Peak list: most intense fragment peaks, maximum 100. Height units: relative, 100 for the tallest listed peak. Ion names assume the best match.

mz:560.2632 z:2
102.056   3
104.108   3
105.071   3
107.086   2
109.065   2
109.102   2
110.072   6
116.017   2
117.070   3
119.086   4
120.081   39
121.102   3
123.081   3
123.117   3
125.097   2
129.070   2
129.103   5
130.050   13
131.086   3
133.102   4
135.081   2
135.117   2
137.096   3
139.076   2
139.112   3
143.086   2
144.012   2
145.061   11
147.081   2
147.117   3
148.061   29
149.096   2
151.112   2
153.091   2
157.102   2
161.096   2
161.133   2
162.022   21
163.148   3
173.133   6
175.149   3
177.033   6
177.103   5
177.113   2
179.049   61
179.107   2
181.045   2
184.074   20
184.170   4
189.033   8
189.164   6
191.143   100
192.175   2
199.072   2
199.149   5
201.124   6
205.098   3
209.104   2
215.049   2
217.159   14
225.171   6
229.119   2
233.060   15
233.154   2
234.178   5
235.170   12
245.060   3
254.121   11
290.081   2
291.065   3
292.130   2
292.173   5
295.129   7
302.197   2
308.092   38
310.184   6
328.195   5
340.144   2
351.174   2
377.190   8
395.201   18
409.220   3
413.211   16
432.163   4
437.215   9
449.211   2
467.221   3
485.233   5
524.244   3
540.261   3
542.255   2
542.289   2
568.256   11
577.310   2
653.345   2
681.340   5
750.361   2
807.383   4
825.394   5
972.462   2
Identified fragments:
* 148.061 = y1
* 295.129 = y2
* 229.119 = b2
* 437.215 = b4
* 568.256 = b5
* 681.340 = b6
* 825.394 = b8
* 972.462 = b9
* 130.050 = y1-18
* 750.361 = b7-18
* 807.383 = b8-18
* 201.124 = a2
* 409.220 = a4
* 540.261 = a5
* 653.345 = a6
* 102.056 = imm. E
* 110.072 = imm. H
* 120.081 = imm. F
Possible identities:
1. DIAHMISGFE | confident, 99%
Chemical formula: C49H74N12O16S | Monoisotopic mass: 1118.5066 Da | Precursor mass error: +4.6 ppm | Backbone bonds with an ion: 6 of 9 | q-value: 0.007 | Source protein: Proteasome subunit beta type-4 (Psmb4, P99026) | Protein positions: 255-264

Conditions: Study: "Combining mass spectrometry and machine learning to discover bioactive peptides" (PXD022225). Species: Mus musculus. These are peptides measured without any protease digest. Fragmentation by HCD.